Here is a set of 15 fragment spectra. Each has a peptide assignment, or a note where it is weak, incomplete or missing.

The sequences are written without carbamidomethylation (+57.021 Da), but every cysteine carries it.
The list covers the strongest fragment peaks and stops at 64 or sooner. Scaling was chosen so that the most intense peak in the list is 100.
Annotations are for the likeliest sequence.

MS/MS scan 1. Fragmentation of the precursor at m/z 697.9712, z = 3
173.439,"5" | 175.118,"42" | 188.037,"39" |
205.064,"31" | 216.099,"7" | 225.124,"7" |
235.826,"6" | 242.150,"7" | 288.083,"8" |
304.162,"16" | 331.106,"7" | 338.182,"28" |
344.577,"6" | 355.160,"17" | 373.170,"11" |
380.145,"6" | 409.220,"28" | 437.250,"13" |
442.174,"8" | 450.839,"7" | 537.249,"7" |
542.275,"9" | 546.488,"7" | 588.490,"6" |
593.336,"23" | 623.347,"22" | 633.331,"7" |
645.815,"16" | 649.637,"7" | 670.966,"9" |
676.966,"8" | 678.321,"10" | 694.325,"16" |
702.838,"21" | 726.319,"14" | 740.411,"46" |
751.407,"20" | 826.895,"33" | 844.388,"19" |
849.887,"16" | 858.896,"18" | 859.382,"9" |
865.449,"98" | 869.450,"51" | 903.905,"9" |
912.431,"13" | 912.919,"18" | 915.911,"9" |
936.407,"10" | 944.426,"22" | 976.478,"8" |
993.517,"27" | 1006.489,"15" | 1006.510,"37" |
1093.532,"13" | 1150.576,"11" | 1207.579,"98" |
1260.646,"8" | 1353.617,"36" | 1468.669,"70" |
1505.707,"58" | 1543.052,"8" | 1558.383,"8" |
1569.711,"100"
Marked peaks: {"y1": 175.118, "b2": 205.064, "int(TN)": 216.099, "y2": 338.182, "y3": 409.220, "y5": 593.336, "y13-NH3 2+": 726.319, "y6": 740.411, "y15-CH4SO 2+": 826.895, "y15-H2O 2+": 849.887, "y15 2+": 858.896, "y7": 869.450, "y17-CH4SO 2+": 912.431, "y16 2+": 915.911, "y17 2+": 944.426, "y8": 1006.510, "y9": 1093.532, "y10": 1150.576, "y11": 1207.579, "y13": 1468.669, "y14-CH4SO": 1505.707, "y14": 1569.711}
Peptide: GM[+15.9949]GNFTNM[+15.9949]GGSHEFAIAYR
Confidence in the match: 0.99

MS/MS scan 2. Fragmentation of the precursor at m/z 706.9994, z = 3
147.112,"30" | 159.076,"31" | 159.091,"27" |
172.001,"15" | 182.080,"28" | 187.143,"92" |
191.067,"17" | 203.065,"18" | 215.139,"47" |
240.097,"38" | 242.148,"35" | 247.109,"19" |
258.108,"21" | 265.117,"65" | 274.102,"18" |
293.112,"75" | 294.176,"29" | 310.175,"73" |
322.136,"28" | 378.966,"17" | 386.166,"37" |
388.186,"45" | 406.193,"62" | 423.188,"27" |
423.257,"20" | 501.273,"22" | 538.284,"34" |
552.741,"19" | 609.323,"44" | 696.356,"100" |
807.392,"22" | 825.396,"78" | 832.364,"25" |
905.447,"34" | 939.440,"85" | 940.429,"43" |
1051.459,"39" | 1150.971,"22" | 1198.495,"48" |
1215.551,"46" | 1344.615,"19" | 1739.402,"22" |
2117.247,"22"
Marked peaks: {"y1": 147.112, "int(SA)": 159.076, "int(QE-H2O)": 240.097, "int(IQ)": 242.148, "int(QE)": 258.108, "a2": 265.117, "int(SAD)": 274.102, "b2": 293.112, "y2": 310.175, "int(QEQ)": 386.166, "b3-H2O": 388.186, "b3": 406.193, "y3": 423.257, "b4-H2O": 501.273, "y4": 538.284, "y5": 609.323, "y6": 696.356, "y7-H2O": 807.392, "y7": 825.396, "y8": 939.440, "y9-NH3": 1051.459, "y10": 1215.551}
Peptide: EYLIQEQFENESADIYK
Confidence in the match: 0.99

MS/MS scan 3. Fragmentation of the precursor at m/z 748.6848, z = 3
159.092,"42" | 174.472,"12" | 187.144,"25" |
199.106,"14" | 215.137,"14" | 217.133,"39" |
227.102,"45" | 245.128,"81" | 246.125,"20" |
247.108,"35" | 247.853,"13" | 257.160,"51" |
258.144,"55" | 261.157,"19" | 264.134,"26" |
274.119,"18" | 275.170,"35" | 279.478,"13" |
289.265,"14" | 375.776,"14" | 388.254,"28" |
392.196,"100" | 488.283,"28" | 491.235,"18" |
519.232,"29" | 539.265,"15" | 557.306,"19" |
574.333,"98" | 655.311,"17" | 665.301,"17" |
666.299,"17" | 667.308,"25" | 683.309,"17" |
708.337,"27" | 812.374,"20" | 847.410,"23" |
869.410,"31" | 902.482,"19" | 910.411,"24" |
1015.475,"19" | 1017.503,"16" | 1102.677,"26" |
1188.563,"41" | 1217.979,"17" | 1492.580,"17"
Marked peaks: {"Imm-W": 159.092, "int(PE-CO)": 199.106, "int(PF-CO)": 217.133, "int(PE)": 227.102, "int(PF)": 245.128, "y2-H2O": 257.160, "y2-NH3": 258.144, "a2": 264.134, "b2-H2O": 274.119, "y2": 275.170, "y3": 388.254, "int(PFF)": 392.196, "int(PFFF)": 539.265, "y4-NH3": 557.306, "y4": 574.333, "b5-H2O": 665.301, "b5-NH3": 666.299, "b5": 683.309, "b6-H2O": 812.374, "y7": 902.482, "b7-NH3": 910.411, "y8": 1017.503, "y10": 1188.563}
Peptide: QYPFFFPEGNDDNVWLQK
Confidence in the match: 0.90

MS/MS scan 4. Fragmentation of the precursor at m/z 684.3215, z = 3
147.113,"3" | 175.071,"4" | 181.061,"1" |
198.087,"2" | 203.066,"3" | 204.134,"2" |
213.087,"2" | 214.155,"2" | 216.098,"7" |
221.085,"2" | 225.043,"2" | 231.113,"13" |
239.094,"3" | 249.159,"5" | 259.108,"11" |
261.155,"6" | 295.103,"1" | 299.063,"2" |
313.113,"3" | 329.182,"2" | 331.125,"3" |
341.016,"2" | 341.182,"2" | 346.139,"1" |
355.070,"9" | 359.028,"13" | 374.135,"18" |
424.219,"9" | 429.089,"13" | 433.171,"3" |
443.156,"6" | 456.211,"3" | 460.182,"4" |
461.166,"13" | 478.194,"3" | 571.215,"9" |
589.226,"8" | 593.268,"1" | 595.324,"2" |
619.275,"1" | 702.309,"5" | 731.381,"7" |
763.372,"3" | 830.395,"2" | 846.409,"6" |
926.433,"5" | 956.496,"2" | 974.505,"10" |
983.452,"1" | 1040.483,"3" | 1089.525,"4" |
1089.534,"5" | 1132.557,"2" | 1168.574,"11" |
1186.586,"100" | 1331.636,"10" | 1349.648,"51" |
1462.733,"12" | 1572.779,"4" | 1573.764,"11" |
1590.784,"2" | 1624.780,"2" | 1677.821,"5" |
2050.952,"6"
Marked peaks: {"y1": 147.113, "int(DS-CO)": 175.071, "int(SQ-H2O)": 198.087, "int(DS)": 203.066, "y2": 204.134, "int(PD)": 213.087, "int(SQ)": 216.098, "a2": 231.113, "b2": 259.108, "y3": 261.155, "int(DSQ-H2O)": 313.113, "int(SQI)": 329.182, "int(DSQ)": 331.125, "int(PDK)": 341.182, "a3": 346.139, "b3": 374.135, "y4": 424.219, "a4": 433.171, "b4-H2O": 443.156, "int(PDKD)": 456.211, "b4": 461.166, "int(FDSQ)": 478.194, "b5-H2O": 571.215, "b5": 589.226, "int(PDKDH)": 593.268, "b6": 702.309, "y7": 731.381, "y8": 846.409, "y9-H2O": 956.496, "y9": 974.505, "y10": 1089.534, "y11-H2O": 1168.574, "y11": 1186.586, "y12-H2O": 1331.636, "y12": 1349.648, "y13": 1462.733, "y14-H2O": 1572.779, "y14-NH3": 1573.764, "y14": 1590.784, "y15": 1677.821, "precursor": 2050.952}
Peptide: [-17.0265]-QFDSQIYPDKDHGIYGGK
Confidence in the match: 0.99

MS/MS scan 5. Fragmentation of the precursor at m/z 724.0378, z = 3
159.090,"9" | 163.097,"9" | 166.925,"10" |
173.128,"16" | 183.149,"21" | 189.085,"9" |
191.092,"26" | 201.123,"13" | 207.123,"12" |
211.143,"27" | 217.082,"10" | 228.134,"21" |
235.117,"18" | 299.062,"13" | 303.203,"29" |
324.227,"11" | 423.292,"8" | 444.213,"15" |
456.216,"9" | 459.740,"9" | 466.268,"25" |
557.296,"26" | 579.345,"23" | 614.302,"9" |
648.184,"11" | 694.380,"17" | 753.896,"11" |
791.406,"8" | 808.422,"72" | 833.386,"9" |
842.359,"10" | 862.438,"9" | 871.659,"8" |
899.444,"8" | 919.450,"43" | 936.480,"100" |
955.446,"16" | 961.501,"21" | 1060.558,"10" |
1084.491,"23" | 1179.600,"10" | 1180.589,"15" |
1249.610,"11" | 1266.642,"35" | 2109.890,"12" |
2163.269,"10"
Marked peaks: {"int(SI-CO)": 173.128, "a2": 189.085, "int(SI)": 201.123, "b2": 217.082, "int(IN)": 228.134, "y3": 303.203, "b4": 444.213, "y8-H2O 2+": 459.740, "y4": 466.268, "b5": 557.296, "y5": 579.345, "y6": 694.380, "b7": 791.406, "y7": 808.422, "y8-NH3": 919.450, "y8": 936.480, "y11": 1179.600, "y12-NH3": 1249.610, "y12": 1266.642}
Peptide: TDINLFSISGSVQNDLYGVK
Confidence in the match: 0.99

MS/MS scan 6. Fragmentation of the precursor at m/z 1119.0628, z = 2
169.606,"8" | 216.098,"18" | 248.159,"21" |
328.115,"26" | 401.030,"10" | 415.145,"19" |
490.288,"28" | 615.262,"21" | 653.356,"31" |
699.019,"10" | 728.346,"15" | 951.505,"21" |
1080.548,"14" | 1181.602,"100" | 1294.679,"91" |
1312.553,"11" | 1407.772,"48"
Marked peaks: {"b2": 216.098, "y2": 248.159, "int(PDD)": 328.115, "int(PDDS)": 415.145, "y4": 490.288, "int(PDDSSL)": 615.262, "y5": 653.356, "y8": 951.505, "y9": 1080.548, "y10": 1181.602, "y11": 1294.679, "y12": 1407.772}
Peptide: TNPDDSSLILTEANLYLETK
Confidence in the match: 0.90

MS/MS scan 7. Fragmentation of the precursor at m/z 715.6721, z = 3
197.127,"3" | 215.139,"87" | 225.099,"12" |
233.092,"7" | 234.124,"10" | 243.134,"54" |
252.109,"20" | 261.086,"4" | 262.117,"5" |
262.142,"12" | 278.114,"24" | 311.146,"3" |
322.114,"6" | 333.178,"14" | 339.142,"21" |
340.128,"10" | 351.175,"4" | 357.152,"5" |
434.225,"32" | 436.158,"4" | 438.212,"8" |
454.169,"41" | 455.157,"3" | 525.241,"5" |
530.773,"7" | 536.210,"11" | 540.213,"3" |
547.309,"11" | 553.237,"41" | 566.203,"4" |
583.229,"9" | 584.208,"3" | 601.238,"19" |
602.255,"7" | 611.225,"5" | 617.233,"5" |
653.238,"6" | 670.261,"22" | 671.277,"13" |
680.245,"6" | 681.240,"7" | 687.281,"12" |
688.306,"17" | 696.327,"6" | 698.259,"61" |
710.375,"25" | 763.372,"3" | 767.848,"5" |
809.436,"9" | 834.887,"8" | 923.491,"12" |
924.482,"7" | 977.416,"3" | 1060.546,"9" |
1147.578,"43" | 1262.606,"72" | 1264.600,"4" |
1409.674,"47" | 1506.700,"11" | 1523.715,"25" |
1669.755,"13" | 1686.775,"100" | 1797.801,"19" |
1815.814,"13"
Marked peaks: {"y2": 262.142, "y16-H2O 2+": 834.887, "y8": 923.491, "y16-NH3": 1669.755, "y16": 1686.775, "y17-H2O": 1797.801, "y17": 1815.814}
Peptide: DLTEAM[+15.9949]GINSSSLYNTIGDK
Confidence in the match: 0.60

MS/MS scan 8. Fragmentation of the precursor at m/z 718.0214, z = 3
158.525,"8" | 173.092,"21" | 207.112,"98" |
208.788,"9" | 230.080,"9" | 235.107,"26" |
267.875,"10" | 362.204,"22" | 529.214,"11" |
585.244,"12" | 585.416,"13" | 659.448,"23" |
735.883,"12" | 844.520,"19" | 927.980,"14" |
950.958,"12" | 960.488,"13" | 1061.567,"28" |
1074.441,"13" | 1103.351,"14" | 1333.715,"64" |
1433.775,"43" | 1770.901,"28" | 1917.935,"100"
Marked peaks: {"a2": 207.112, "b2": 235.107, "y13 2+": 735.883, "y8": 844.520, "y17-NH3 2+": 950.958, "y16": 1770.901, "y17": 1917.935}
Peptide: AYM[+15.9949]NSVHPDYNNAIASLKK
Confidence in the match: 0.90

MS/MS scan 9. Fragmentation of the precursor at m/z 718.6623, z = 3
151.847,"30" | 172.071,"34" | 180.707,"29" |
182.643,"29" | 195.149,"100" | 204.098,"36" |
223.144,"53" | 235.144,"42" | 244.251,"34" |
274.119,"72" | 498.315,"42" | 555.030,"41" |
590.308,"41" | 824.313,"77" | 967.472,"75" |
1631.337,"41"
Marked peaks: {"b3-H2O": 274.119, "y5": 590.308, "b8": 824.313, "y8": 967.472}
Peptide: SGFDCSGLVYTTFESENIK
Confidence in the match: 0.60

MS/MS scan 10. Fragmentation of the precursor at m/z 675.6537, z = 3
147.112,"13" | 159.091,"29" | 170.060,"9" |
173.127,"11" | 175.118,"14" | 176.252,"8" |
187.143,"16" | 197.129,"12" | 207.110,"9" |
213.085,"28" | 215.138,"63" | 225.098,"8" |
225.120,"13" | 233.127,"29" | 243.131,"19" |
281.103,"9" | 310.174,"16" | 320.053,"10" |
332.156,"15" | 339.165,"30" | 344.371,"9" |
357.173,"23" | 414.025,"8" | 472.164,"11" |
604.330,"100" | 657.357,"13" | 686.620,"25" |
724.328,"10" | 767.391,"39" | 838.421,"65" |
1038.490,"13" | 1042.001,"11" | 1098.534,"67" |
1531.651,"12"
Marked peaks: {"y1": 147.112, "int(DP)": 213.085, "a2": 215.138, "b2-H2O": 225.120, "b2": 243.131, "int(PYA)": 332.156, "b3-H2O": 339.165, "b3": 357.173, "y6": 604.330, "y7": 767.391, "y8": 838.421, "y10": 1098.534}
Peptide: EINVSGDPDPYAYPASTTK
Confidence in the match: 0.90

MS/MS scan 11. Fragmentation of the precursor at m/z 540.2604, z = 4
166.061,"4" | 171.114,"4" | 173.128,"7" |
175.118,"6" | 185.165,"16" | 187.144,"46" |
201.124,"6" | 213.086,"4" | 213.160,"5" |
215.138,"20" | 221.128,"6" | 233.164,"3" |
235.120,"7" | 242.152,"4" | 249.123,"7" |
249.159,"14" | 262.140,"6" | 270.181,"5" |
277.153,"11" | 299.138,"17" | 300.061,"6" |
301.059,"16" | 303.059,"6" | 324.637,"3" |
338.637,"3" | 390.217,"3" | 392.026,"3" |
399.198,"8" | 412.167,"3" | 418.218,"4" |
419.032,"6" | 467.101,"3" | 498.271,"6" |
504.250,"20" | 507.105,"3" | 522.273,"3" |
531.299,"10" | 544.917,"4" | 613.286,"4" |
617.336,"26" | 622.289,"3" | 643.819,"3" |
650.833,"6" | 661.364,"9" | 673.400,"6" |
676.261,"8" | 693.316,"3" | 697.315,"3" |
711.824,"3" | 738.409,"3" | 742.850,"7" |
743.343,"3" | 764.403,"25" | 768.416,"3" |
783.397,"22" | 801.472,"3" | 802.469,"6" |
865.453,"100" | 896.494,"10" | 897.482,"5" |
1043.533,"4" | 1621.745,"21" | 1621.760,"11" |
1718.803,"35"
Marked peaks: {"a2": 249.159, "y2": 262.140, "b2": 277.153, "y3": 399.198, "y4": 498.271, "y9 2+": 522.273, "y5": 613.286, "int(PHGCSH)": 676.261, "y13 2+": 742.850, "y7": 783.397, "y8": 896.494, "y9": 1043.533, "y14": 1621.760, "y15": 1718.803}
Peptide: IYYPHGCSHFLGLDVHDK
Confidence in the match: 0.99

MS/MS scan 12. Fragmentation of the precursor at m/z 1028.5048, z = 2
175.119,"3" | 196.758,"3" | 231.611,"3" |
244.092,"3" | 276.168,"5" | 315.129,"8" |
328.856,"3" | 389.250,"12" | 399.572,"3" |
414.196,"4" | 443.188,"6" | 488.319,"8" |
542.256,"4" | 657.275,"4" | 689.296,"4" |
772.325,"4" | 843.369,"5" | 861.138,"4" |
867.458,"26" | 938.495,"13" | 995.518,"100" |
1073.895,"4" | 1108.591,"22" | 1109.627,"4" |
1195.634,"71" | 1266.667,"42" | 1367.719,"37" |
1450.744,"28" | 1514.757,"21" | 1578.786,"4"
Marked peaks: {"y1": 175.119, "int(GDA)": 244.092, "y2": 276.168, "int(GDAA)": 315.129, "y3": 389.250, "b5": 414.196, "y4": 488.319, "b6": 542.256, "b7": 689.296, "b8-H2O": 772.325, "b9-H2O": 843.369, "y7": 867.458, "y8": 938.495, "y9": 995.518, "y10": 1108.591, "y11": 1195.634, "y12": 1266.667, "y13": 1367.719, "y14": 1514.757}
Peptide: VGDAAQM[+15.9949]TASLGASYEVLTR
Confidence in the match: 0.99

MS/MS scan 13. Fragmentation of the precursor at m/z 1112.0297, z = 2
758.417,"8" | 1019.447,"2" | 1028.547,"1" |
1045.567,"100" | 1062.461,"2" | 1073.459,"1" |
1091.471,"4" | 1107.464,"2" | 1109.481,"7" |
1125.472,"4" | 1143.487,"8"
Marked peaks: no assignments
Peptide: unknown

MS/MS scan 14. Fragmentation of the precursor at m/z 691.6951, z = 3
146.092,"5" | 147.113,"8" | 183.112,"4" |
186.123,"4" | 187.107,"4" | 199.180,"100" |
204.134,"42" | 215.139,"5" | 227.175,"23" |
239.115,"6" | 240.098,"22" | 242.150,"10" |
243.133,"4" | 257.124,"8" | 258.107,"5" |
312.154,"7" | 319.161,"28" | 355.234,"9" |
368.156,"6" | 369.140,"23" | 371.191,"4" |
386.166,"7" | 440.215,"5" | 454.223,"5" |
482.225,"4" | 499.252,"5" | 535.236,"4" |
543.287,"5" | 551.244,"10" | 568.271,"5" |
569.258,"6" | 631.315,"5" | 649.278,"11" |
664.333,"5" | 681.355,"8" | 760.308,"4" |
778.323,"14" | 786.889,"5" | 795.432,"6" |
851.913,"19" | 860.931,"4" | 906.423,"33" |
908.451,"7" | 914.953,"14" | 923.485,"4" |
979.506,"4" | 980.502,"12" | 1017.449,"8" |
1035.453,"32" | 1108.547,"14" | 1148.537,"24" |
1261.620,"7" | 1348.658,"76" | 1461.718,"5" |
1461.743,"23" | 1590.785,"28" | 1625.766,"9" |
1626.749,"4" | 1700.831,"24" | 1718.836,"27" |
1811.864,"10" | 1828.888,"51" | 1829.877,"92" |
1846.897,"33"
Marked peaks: no assignments
Peptide: no confident match

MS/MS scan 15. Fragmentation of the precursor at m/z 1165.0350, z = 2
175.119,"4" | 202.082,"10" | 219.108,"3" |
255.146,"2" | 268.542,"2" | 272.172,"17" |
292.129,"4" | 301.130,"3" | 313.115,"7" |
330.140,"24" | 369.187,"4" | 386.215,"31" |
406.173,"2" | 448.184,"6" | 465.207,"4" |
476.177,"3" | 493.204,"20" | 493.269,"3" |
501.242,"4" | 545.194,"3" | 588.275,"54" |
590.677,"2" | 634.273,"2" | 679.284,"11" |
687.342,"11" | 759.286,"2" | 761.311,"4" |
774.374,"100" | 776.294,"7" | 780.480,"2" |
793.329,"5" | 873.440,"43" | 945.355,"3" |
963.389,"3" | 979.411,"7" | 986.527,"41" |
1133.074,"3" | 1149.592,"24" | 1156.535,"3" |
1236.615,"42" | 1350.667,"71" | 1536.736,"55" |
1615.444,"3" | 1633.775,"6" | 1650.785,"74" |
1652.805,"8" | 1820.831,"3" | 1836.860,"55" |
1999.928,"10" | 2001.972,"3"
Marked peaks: {"y1": 175.119, "b2": 202.082, "y2-NH3": 255.146, "y2": 272.172, "int(QY)": 292.129, "int(WN)": 301.130, "b3-NH3": 313.115, "b3": 330.140, "y3-NH3": 369.187, "y3": 386.215, "int(NQY)": 406.173, "a4": 465.207, "b4-NH3": 476.177, "b4": 493.204, "y4": 501.242, "y5": 588.275, "b5": 679.284, "y6": 687.342, "y7": 774.374, "b6-NH3": 776.294, "b6": 793.329, "y8": 873.440, "b7": 979.411, "y9": 986.527, "y10": 1149.592, "y11": 1236.615, "y12": 1350.667, "y13": 1536.736, "y14-NH3": 1633.775, "y14": 1650.785, "y15": 1836.860, "y16": 1999.928}
Peptide: SNQYWNWNSYLVSVSDNPR
Confidence in the match: 0.99

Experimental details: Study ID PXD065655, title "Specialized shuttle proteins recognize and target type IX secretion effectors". Sample from Flavobacterium johnsoniae. Cells cross-linked with DSSO, lysed in DDM, anti-GFP agarose pull-down, short SDS-PAGE stacking, in-gel trypsin digest; nanoLC C18 50 cm, Q Exactive Plus, data-dependent top-10 HCD, label-free quantification. For digestion, trypsin was used. The measurements were made on Q Exactive Plus. Fragment m/z values are singly charged equivalents where a charge could be assigned, and as recorded otherwise.